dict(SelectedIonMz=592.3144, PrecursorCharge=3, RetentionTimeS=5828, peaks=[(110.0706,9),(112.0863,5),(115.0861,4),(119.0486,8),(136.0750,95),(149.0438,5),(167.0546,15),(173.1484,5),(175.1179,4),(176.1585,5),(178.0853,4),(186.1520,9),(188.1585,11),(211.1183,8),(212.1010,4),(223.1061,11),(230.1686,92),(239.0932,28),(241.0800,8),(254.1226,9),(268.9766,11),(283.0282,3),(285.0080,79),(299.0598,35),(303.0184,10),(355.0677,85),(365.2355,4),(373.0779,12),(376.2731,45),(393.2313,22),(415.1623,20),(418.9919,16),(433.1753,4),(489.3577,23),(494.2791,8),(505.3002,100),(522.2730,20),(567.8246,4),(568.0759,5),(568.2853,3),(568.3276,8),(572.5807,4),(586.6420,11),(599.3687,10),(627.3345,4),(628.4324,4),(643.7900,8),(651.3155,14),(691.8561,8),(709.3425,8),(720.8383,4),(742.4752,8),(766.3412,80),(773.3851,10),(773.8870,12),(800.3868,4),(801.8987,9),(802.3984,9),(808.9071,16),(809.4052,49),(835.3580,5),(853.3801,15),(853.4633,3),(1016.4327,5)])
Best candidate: [+229.1629]-YEEDSYNRLK[+229.1629]
Estimated confidence: 0.99
Modified residues: a TMT 6/10/11-plex tag on the N-terminus and a TMT 6/10/11-plex tag on K10
Calculated monoisotopic mass: 1773.9303 Da
Precursor error: -5.0 ppm
Matched intensity: 50%
Bond coverage: 8 of 9
Peak identities:
- R-NH3 immonium, 112.0863
- Y immonium, 136.0750
- whole tag, 230.1686
- a1, 365.2355
- y1, 376.2731
- b1, 393.2313
- y2, 489.3577
- a2, 494.2791
- y6++, 505.3002
- b2, 522.2730
- parent-NH3+++, 586.6420
- y8++, 627.3345
- y3-NH3, 628.4324
- b8++, 643.7900
- b3, 651.3155
- y9++, 691.8561
- y4-NH3, 742.4752
- b4, 766.3412
- b5-H2O, 835.3580
- b5, 853.3801
- b6, 1016.4327

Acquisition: Species in the dataset: Mus musculus and Rattus norvegicus. The digestion used trypsin. Instrument of acquisition: Q Exactive HF.